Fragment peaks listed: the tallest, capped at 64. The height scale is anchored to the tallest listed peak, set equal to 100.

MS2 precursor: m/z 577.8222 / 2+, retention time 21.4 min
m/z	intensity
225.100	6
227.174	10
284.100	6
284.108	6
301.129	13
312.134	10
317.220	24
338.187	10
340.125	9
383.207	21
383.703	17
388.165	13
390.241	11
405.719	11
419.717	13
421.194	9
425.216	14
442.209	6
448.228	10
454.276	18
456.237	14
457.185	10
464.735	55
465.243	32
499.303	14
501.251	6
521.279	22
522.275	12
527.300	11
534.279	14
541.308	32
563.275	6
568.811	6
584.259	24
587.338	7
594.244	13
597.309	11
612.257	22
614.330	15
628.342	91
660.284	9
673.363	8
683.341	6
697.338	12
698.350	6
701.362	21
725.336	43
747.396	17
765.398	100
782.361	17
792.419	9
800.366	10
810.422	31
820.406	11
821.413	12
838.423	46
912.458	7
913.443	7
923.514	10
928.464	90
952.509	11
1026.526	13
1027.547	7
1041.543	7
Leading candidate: LIYHSSHIGK - 0.99
Theoretical neutral mass: 1153.6244 Da | Mass error: +4.7 ppm | Explained intensity: 62% | Backbone bonds with an ion: 7 of 9 | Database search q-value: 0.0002 | Observed mass: 1153.630 Da | Order taken from the database: I8-K10
Identified fragments:
765.40	y7
628.34	y6
928.46	y8
464.74	y8(2+)
838.42	b7
541.31	y5
810.42	a7
317.22	y3
521.28	y9(2+)
701.36	b6
383.21	y7(2+)
454.28	y4
747.40	y7-18
614.33	b5
425.22	internal SSHI
499.30	a4
301.13	internal YH
388.17	internal YHS
419.72	b7(2+)
527.30	b4
820.41	b7-18
390.24	b3
227.17	b2
673.36	a6
1041.54	y9
225.10	internal HS
683.34	b6-18
568.81	precursor-18(2+)

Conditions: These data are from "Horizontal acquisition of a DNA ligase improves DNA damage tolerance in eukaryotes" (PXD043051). Organism(s): Adineta vaga. Conditions of this sample: material: whole animal soluble protein extract. The sample was digested using trypsin. Instrument of acquisition: timsTOF Pro.